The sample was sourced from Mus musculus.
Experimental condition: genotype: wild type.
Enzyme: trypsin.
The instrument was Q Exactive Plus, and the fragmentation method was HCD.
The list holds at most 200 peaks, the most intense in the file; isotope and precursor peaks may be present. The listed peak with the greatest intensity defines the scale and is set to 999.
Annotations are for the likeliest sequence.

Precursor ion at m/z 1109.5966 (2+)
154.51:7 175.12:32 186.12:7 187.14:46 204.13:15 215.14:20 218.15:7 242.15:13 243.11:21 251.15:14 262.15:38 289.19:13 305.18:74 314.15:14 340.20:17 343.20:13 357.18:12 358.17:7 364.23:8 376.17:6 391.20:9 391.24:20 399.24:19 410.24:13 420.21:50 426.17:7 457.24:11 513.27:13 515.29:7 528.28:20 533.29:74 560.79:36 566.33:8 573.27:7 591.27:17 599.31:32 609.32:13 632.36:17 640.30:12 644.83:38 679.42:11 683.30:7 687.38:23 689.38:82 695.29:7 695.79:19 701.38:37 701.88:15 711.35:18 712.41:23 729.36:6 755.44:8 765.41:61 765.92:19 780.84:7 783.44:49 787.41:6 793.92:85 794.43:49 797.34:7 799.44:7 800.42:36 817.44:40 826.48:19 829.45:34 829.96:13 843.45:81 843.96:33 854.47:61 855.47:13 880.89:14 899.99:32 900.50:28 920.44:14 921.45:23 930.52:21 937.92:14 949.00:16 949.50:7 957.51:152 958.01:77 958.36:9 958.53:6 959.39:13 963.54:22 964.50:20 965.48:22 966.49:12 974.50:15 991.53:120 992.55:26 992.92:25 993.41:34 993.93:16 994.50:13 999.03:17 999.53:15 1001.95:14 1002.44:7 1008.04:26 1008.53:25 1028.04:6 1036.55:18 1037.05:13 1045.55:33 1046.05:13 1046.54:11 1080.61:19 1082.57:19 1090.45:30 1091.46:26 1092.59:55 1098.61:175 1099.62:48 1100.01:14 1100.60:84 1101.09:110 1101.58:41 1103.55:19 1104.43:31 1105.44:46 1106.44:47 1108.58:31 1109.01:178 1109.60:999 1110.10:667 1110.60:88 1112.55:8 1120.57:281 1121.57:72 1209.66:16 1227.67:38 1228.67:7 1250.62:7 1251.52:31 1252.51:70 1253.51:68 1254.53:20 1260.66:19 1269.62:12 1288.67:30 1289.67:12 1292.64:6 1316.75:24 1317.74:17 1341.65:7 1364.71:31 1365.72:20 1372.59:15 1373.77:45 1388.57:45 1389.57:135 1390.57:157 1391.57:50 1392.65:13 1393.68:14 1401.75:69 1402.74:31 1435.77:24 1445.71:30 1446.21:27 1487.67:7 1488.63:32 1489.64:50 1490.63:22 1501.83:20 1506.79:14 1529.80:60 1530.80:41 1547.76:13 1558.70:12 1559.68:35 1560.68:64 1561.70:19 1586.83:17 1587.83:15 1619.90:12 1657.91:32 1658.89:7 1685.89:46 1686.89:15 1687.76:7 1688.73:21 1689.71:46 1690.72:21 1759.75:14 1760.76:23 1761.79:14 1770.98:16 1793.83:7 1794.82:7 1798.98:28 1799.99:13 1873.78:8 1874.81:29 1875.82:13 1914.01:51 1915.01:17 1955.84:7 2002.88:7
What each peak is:
186.12  y2-18
204.13  y2
242.15  int(IQ)
305.18  y3
399.24  b3
410.24  int(PAIQ)
420.21  y4
515.29  y5-18
533.29  y5
560.79  b10^2+
566.33  int(PAIQGV)
599.31  b5
609.32  b11^2+
632.36  y6
644.83  b12^2+
689.38  y7
701.38  b13^2+
701.88  b13^2+ M+1
755.44  a7
765.41  b14^2+
765.92  b14^2+ M+1
783.44  b7
793.92  b15^2+
794.43  b15^2+ M+1
799.44  y8-18
800.42  y8-17
817.44  y8
826.48  a8
843.45  b16^2+
843.96  b16^2+ M+1
854.47  b8
855.47  b8 M+1
899.99  b17^2+
900.50  b17^2+ M+1
930.52  y9
949.00  b18-17^2+
949.50  b18-17^2+ M+1
957.51  b18^2+
958.01  b18^2+ M+1
963.54  a9
974.50  b9-17
991.53  b9
999.03  b19-18^2+
999.53  b19-18^2+ M+1
1008.04  b19^2+
1008.53  b19^2+ M+1
1036.55  b20^2+
1037.05  b20^2+ M+1
1080.61  y11-18
1098.61  y11
1099.62  y11 M+1
1103.55  b10-17
1109.60  precursor^2+
1110.10  precursor^2+ M+1
1110.60  precursor^2+ M+2
1120.57  b10
1121.57  b10 M+1
1209.66  y12-18
1227.67  y12
1228.67  y12 M+1
1288.67  b12
1289.67  b12 M+1
1364.71  y13
1365.72  y13 M+1
1401.75  b13
1402.74  b13 M+1
1435.77  y14
1506.79  y15
1529.80  b14
1530.80  b14 M+1
1586.83  b15
1587.83  b15 M+1
1685.89  b16
1686.89  b16 M+1
1770.98  a17
1798.98  b17
1799.99  b17 M+1
1914.01  b18
1915.01  b18 M+1
Putative peptide: RLEAELAAHEPAIQGVLDTGK
Confidence in the match: near certain, 99%
Alternatives: none in contention
Calculated mass: 2217.1753 Da
Error: +1.5 ppm
Explained intensity: 61%
Backbone bonds with an ion: 17 of 20
Taxon: Mus musculus
Neutral mass: 2217.179 Da
Order not fixed by the main ion series: R1-E3, A4-E5